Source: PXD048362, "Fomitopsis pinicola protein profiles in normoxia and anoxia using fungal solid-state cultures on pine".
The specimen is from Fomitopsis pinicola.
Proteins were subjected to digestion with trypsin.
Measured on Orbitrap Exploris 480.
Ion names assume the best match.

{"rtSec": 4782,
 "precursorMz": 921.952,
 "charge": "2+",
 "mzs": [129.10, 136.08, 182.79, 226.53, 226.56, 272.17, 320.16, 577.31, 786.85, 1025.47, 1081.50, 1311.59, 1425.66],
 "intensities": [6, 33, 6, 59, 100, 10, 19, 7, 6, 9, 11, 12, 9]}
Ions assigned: 129.10 = a2+ | 136.08 = Imm-Y | 320.16 = b3+ | 577.31 = y5+ | 1081.50 = y11+ | 1311.59 = y13+
Candidate: VGYVLTEGGFGADMGLEK (prob. 60%)